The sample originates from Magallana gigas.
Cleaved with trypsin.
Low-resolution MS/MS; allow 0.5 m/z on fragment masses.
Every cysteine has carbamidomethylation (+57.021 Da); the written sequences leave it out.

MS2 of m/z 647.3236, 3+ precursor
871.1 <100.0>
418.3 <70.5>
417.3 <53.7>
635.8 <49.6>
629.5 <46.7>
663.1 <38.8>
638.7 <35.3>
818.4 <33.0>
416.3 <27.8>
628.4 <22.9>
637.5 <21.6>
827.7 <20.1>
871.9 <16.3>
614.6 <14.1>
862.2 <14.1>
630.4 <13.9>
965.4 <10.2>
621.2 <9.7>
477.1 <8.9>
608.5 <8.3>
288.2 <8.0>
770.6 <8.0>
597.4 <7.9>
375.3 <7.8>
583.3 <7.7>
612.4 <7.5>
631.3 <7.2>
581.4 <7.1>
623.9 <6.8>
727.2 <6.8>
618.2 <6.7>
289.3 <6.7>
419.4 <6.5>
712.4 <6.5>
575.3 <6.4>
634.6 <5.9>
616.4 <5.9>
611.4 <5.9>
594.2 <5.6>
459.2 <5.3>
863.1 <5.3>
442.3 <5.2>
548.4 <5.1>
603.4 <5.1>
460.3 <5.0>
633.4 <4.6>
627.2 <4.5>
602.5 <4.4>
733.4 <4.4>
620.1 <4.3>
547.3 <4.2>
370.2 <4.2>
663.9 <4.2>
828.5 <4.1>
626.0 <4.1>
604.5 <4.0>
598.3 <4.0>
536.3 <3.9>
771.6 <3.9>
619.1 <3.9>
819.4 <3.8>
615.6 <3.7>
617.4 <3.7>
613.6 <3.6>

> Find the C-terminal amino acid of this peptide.
The residue is arginine (R).

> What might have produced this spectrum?
AQSNSQPRPESLEVNQR
Probability: 0.99

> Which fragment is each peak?
y(3) 417.3, y(9)(2+) 536.3, y(10)(2+) 614.6, y(11)(2+) 663.1, y(13)(2+) 770.6, y(14)(2+) 827.7, y(15)(2+) 871.1, b(10)(2+) 548.4, y(5)-NH3 628.4, y(15)-H2O(2+) or y(15)-NH3(2+) 862.2

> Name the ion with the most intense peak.
m/z 871.1, ion y(15)(2+), the last 15 residues (SNSQPRPESLEVNQR), charge 2+.

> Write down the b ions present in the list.
b10.

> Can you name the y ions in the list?
y3, y9, y10, y11, y13, y14 and y15.